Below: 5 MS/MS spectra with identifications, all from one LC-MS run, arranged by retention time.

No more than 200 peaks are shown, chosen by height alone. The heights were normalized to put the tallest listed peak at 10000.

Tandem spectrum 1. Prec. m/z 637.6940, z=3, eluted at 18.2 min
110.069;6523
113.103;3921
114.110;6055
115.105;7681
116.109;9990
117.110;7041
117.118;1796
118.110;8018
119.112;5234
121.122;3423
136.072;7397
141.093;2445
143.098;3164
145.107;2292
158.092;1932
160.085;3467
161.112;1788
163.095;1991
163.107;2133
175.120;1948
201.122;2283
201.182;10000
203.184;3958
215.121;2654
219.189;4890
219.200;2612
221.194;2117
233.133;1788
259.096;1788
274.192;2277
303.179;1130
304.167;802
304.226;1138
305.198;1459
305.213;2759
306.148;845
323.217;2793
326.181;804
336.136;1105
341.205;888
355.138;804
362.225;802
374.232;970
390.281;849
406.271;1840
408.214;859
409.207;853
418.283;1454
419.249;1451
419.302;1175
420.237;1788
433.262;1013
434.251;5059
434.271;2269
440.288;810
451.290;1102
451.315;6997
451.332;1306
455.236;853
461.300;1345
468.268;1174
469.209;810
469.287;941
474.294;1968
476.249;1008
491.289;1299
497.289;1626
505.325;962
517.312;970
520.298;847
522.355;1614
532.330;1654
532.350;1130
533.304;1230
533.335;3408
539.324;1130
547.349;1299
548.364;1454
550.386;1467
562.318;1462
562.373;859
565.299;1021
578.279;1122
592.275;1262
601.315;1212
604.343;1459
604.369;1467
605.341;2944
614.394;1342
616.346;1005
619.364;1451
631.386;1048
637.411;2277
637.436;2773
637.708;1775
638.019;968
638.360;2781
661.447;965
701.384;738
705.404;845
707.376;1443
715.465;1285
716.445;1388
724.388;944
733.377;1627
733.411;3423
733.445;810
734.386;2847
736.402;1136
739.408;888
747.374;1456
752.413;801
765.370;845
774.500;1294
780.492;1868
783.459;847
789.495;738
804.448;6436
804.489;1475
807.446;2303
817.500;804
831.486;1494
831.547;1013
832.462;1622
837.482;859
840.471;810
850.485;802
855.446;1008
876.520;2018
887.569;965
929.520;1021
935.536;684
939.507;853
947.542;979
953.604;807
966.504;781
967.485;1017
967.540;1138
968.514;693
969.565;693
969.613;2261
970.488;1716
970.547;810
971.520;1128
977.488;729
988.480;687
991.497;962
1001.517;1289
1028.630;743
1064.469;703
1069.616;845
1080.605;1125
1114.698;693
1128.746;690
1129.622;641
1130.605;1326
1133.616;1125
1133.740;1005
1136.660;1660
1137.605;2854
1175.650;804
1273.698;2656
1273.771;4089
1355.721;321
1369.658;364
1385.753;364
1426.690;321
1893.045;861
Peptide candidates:
- [iTRAQ8plex]-EVAEAYLGHSVK[iTRAQ8plex] (99%)
Formula: C72[13C]14H139N21[15N]2O25; Error: -6.3 ppm; Backbone bonds with an ion: 9 of 11; Precursor neutral mass: 1910.060 Da
Assignments: 110.069 -> immonium H | 113.103 -> reporter | 114.110 -> reporter | 115.105 -> reporter | 116.109 -> reporter | 117.110 -> reporter | 117.118 -> reporter | 118.110 -> reporter | 119.112 -> reporter | 121.122 -> reporter | 305.213 -> cleaved tag | 434.251 -> b(1) | 451.315 -> y(1) | 505.325 -> a(2) | 550.386 -> y(2) | 604.369 -> b(3) | 705.404 -> a(4) | 733.411 -> b(4) | 739.408 -> y(11)++ | 804.448 -> b(5) | 831.486 -> y(5) | 939.507 -> a(6) | 967.485 -> b(6) | 1080.605 -> b(7) | 1137.605 -> b(8)

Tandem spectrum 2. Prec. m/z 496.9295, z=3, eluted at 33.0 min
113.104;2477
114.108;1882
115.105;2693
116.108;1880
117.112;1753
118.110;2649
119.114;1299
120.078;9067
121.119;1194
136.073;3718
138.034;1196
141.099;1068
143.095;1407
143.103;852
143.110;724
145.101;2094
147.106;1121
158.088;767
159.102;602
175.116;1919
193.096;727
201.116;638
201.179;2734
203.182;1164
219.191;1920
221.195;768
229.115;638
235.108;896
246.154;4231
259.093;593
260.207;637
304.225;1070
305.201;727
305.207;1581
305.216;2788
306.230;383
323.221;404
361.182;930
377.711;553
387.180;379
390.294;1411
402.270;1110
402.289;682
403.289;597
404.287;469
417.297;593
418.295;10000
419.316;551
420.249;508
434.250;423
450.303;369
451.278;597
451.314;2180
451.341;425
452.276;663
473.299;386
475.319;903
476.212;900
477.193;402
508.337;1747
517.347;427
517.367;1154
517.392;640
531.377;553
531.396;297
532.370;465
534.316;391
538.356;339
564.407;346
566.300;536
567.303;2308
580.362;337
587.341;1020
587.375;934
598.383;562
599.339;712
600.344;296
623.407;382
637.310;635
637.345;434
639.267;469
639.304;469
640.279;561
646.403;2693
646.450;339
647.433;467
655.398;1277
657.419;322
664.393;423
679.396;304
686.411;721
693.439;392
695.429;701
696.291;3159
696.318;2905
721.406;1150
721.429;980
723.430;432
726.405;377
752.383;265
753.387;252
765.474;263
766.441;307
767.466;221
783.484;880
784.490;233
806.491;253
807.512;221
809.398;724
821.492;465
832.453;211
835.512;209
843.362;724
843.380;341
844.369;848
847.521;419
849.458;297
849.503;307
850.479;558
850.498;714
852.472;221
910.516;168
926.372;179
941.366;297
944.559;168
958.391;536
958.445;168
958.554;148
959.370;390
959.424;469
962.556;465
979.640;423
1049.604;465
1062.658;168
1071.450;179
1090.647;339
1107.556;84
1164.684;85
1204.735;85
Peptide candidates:
- [iTRAQ8plex]-LIDFGYDDAR (99%)
Formula: C60[13C]7H101N16[15N]O21; Error: +6.9 ppm; Backbone bonds with an ion: 9 of 9; Precursor neutral mass: 1487.767 Da
Assignments: 113.104 -> reporter | 114.108 -> reporter | 115.105 -> reporter | 116.108 -> reporter | 117.112 -> reporter | 118.110 -> reporter | 119.114 -> reporter | 121.119 -> reporter | 136.073 -> immonium Y | 175.116 -> y(1) | 246.154 -> y(2) | 361.182 -> y(3) | 390.294 -> a(1) | 418.295 -> b(1) | 476.212 -> y(4) | 531.377 -> b(2) | 639.267 -> y(5) | 646.403 -> b(3) | 696.291 -> y(6) | 843.362 -> y(7) | 850.498 -> b(5) | 941.366 -> y(8)-NH3 | 958.391 -> y(8) | 1071.450 -> y(9)

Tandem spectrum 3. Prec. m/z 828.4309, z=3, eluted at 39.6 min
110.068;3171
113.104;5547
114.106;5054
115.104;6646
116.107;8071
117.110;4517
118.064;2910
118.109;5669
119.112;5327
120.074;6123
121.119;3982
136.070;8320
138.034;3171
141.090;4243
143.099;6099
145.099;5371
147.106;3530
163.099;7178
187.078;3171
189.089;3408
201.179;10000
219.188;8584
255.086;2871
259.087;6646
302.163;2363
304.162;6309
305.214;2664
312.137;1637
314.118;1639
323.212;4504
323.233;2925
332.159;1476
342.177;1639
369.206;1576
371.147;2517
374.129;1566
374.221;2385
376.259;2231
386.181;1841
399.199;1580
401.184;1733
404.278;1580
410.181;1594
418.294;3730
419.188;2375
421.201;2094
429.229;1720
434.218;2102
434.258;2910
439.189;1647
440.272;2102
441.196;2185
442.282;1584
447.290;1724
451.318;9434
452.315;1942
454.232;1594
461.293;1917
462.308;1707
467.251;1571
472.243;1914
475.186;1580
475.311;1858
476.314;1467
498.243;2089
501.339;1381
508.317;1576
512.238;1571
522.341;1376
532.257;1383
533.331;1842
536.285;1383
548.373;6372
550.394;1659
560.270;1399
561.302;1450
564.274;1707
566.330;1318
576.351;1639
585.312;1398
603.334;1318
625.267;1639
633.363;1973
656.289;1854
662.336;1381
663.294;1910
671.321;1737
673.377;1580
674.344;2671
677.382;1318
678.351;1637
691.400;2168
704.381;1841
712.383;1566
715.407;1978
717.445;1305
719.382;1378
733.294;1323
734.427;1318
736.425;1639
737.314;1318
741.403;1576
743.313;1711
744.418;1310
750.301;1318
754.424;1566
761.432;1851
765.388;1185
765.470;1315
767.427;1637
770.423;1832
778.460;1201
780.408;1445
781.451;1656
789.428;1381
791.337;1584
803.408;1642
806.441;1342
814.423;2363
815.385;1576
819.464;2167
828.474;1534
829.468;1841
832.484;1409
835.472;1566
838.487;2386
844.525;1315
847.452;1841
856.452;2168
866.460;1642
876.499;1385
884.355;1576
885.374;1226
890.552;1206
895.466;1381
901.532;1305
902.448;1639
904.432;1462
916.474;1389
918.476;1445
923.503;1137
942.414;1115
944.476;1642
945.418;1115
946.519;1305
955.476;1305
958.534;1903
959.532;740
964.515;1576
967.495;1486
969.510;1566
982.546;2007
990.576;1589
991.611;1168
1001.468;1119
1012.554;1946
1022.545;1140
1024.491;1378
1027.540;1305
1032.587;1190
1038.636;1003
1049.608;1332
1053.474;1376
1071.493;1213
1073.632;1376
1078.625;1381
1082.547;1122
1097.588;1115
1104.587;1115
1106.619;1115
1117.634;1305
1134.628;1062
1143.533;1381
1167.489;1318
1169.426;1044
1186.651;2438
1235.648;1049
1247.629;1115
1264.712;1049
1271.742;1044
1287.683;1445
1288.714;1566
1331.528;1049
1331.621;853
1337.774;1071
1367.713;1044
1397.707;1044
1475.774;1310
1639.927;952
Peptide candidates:
- [iTRAQ8plex]-IGVC[Carbamidomethyl]TFPEDGLPIDDVK[iTRAQ8plex] (90%)
Formula: C97[13C]14H179N25[15N]2O34S; Error: -21.3 ppm; Backbone bonds with an ion: 9 of 16; Precursor neutral mass: 2482.271 Da
Assignments: 113.104 -> reporter | 114.106 -> reporter | 115.104 -> reporter | 116.107 -> reporter | 117.110 -> reporter | 118.109 -> reporter | 119.112 -> reporter | 121.119 -> reporter | 305.214 -> cleaved tag | 418.294 -> b(1) | 451.318 -> y(1) | 475.311 -> b(2) | 550.394 -> y(2) | 734.427 -> b(4) | 835.472 -> b(5) | 866.460 -> y(13)-H2O++ | 876.499 -> y(5)-NH3 | 955.476 -> y(14)++ | 964.515 -> b(6)-H2O | 982.546 -> b(6) | 990.576 -> y(6) | 1475.774 -> b(11)-H2O

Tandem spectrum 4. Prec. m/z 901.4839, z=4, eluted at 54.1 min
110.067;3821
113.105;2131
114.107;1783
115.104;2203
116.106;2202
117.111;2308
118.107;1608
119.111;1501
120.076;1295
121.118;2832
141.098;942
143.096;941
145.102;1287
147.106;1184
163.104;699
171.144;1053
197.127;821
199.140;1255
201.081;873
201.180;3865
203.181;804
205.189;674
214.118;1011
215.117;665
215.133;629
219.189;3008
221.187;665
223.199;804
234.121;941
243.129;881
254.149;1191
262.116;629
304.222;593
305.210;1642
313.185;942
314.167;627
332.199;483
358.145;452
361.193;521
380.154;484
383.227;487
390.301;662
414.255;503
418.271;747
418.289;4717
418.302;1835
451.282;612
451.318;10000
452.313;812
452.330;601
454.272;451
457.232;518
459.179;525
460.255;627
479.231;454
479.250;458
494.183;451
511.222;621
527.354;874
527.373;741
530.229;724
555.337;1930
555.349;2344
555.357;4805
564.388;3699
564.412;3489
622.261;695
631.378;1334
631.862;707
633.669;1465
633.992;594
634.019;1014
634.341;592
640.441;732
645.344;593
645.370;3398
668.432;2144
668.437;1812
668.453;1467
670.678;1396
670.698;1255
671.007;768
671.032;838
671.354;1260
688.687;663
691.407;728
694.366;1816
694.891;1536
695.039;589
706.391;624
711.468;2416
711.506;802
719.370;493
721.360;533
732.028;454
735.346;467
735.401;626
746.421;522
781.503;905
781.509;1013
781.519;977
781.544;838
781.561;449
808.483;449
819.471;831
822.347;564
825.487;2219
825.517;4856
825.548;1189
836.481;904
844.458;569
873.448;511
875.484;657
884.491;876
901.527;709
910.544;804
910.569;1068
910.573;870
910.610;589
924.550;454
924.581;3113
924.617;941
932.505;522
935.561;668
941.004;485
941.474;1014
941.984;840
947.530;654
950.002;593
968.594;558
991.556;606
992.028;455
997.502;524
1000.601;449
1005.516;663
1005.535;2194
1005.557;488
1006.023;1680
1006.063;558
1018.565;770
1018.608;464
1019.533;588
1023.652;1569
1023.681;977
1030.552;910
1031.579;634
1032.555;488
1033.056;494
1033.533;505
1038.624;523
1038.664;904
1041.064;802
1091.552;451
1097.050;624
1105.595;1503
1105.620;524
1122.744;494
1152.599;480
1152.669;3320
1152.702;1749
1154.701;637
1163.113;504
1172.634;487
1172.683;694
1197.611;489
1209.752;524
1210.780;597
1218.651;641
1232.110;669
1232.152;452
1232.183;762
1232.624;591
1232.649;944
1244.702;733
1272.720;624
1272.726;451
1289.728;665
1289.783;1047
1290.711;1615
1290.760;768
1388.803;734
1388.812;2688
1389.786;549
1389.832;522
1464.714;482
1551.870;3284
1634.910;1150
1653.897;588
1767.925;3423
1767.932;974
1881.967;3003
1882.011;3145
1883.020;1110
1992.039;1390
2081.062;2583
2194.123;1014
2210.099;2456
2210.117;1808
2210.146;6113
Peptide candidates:
- [iTRAQ8plex]-LHIIEGANHVYTDNQAELASVVVNFIK[iTRAQ8plex] (99%)
Formula: C149[13C]14H260N42[15N]2O47; Error: -18.1 ppm; Backbone bonds with an ion: 22 of 26; Precursor neutral mass: 3601.906 Da
Assignments: 113.105 -> reporter | 114.107 -> reporter | 115.104 -> reporter | 116.106 -> reporter | 117.111 -> reporter | 118.107 -> reporter | 119.111 -> reporter | 121.118 -> reporter | 305.210 -> cleaved tag | 313.185 -> internal-VVN | 390.301 -> a(1) | 418.302 -> b(1) | 451.318 -> y(1) | 460.255 -> internal-VVNF | 527.354 -> a(2) | 555.357 -> b(2) | 564.412 -> y(2) | 640.441 -> a(3) | 645.370 -> b(9)++ | 668.437 -> b(3) | 670.678 -> b(15)+++ | 671.007 -> b(15)+++ isotope | 694.366 -> b(16)+++ | 694.891 -> b(10)++ | 711.468 -> y(3) | 781.519 -> b(4) | 808.483 -> y(4)-NH3 | 825.517 -> y(4) | 875.484 -> b(13)-H2O++ | 910.569 -> b(5) | 924.581 -> y(5) | 932.505 -> b(14)-H2O++ | 941.474 -> b(14)++ | 941.984 -> b(14)++ isotope | 1005.535 -> b(15)++ | 1023.652 -> y(6) | 1038.624 -> b(7) | 1097.050 -> b(17)-NH3++ | 1152.669 -> b(8) | 1197.611 -> b(19)++ | 1209.752 -> y(8) | 1232.152 -> b(20)-H2O++ | 1232.649 -> b(20)-NH3++ | 1272.720 -> b(9)-NH3 | 1289.728 -> b(9) | 1388.803 -> b(10) | 1551.870 -> b(11) | 1634.910 -> b(12)-H2O | 1767.932 -> b(13) | 1881.967 -> b(14) | 1992.039 -> b(15)-H2O | 2081.062 -> b(16) | 2210.117 -> b(17)
Likely co-fragmented peptide: [iTRAQ8plex]-WTVQQAAELSIAAPTIAASLDSR [z=3] - 691.407 -> b(3) | 719.370 -> y(7) | 819.471 -> b(4) | 947.530 -> b(5) | 1018.565 -> b(6) | 1030.552 -> y(10) | 1172.634 -> y(12) | 1218.651 -> b(8)

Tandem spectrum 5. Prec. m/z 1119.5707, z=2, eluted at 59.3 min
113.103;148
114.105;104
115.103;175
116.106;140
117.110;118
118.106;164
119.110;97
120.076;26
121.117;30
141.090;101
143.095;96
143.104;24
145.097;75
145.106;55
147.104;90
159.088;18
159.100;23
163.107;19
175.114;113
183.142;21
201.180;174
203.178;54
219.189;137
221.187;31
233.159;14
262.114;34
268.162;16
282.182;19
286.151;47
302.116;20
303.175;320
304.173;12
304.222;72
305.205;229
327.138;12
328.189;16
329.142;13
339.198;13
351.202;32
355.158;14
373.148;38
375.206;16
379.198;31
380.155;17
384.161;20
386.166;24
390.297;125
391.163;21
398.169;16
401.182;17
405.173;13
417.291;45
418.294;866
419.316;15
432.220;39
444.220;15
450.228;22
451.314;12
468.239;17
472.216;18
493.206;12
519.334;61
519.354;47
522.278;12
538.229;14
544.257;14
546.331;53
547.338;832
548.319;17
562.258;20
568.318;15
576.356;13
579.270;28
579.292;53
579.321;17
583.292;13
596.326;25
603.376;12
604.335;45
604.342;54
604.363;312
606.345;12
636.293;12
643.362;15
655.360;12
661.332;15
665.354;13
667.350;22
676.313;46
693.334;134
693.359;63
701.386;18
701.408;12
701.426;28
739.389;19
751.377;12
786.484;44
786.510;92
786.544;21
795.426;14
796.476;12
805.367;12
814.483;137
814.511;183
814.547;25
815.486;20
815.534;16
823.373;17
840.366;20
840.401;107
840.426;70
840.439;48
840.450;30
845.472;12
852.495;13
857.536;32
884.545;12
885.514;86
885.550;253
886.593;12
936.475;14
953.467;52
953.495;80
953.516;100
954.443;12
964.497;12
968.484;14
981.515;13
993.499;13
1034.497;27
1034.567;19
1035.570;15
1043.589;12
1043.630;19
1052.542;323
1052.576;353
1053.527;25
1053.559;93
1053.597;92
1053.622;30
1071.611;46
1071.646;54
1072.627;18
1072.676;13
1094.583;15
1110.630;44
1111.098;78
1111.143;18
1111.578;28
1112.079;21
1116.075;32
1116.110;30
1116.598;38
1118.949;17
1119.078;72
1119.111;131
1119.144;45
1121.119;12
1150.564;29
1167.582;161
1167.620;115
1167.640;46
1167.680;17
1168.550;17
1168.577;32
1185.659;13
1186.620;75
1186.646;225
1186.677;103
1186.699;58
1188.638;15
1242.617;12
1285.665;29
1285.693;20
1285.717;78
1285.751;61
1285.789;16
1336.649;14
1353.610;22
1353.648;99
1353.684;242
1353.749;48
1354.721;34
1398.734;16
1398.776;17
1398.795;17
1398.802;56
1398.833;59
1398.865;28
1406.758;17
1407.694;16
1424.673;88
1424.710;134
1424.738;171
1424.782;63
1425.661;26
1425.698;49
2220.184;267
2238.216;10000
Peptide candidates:
- [iTRAQ8plex]-LEGPIAWDVLFNFEQR (99%)
Formula: C98[13C]7H156N25[15N]O28; Error: -23.2 ppm; Backbone bonds with an ion: 14 of 15; Precursor neutral mass: 2237.127 Da
Assignments: 113.103 -> reporter | 114.105 -> reporter | 115.103 -> reporter | 116.106 -> reporter | 117.110 -> reporter | 118.106 -> reporter | 119.110 -> reporter | 121.117 -> reporter | 282.182 -> internal-PIA | 286.151 -> y(2)-NH3 | 303.175 -> y(2) | 328.189 -> internal-DVL | 375.206 -> internal-LFN | 390.297 -> a(1) | 391.163 -> internal-NFE | 401.182 -> internal-WDV | 418.294 -> b(1) | 432.220 -> y(3) | 519.354 -> a(2) | 538.229 -> internal-FNFE | 547.338 -> b(2) | 562.258 -> y(4)-NH3 | 579.292 -> y(4) | 583.292 -> internal-PIAWD | 604.363 -> b(3) | 676.313 -> y(5)-NH3 | 693.334 -> y(5) | 701.408 -> b(4) | 786.510 -> a(5) | 796.476 -> b(5)-H2O | 814.511 -> b(5) | 823.373 -> y(6)-NH3 | 840.401 -> y(6) | 885.550 -> b(6) | 936.475 -> y(7)-NH3 | 953.495 -> y(7) | 1052.542 -> y(8) | 1053.597 -> b(7)-H2O | 1071.611 -> b(7) | 1111.098 -> precursor-NH3++ | 1150.564 -> y(9)-NH3 | 1167.582 -> y(9) | 1186.646 -> b(8) | 1285.717 -> b(9) | 1336.649 -> y(10)-NH3 | 1353.684 -> y(10) | 1398.795 -> b(10) | 1407.694 -> y(11)-NH3 | 1424.710 -> y(11)

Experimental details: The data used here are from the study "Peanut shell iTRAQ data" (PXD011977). organism=Arachis hypogaea. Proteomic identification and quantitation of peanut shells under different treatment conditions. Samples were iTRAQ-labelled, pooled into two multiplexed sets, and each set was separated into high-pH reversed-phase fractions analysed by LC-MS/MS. The sample: run type: fraction series; material: shell; extract: high-pH reversed-phase peptide fraction; itraq channels: mixed treatment conditions. Proteins were digested with trypsin. Mass spectrometer used: TripleTOF 5600.